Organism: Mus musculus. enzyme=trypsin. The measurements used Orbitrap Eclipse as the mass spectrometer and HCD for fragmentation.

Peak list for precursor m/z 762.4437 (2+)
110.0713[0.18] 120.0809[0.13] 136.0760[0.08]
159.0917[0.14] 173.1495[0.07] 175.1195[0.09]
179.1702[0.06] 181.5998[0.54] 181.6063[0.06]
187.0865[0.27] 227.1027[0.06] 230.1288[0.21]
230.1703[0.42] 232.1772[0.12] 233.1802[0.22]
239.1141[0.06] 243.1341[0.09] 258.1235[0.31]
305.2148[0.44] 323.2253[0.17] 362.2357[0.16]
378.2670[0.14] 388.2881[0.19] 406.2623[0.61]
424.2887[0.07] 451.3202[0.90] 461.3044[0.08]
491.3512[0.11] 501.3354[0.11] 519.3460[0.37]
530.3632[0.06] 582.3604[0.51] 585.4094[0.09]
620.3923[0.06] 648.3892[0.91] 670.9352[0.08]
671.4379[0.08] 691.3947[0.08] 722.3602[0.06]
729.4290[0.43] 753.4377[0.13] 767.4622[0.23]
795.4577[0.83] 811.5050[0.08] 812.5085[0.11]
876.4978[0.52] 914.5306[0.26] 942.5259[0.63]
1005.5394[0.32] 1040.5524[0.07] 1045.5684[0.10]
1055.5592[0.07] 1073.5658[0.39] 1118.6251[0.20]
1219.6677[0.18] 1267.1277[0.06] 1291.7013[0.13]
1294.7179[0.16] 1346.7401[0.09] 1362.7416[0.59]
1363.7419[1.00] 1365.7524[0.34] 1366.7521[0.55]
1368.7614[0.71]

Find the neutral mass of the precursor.
1522.873 Da, from (m/z − 1.00728) × 2.

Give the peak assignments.
451.3202 → y1 +K[+304.2071]
582.3604 → y2 +M
729.4290 → y3 +F
876.4978 → y4 +F
1005.5394 → y5 +E
1118.6251 → y6 +L
406.2623 → b1 +[+304.2071]-T
519.3460 → b2 +L
648.3892 → b3 +E
795.4577 → b4 +F
942.5259 → b5 +F
1073.5658 → b6 +M
501.3354 → b2-H2O
1055.5592 → b6-H2O
378.2670 → a1
491.3512 → a2
620.3923 → a3
767.4622 → a4
914.5306 → a5
1045.5684 → a6
753.4377 → precursor-H2O++
243.1341 → internal LE
120.0809 → imm. F
305.2148 → tag ion

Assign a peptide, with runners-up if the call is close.
1) [+304.2071]-TLEFFMK[+304.2071], almost certain

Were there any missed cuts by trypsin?
It has none.

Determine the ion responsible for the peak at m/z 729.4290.
m/z 729.4290 is due to y3, that is, the last 3 residues (FMK), charge 1+.

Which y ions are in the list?
y1, y2, y3, y4, y5 and y6.

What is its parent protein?
CAAX prenyl protease 1 homolog (Zmpste24, Q80W54), residues 159 to 165.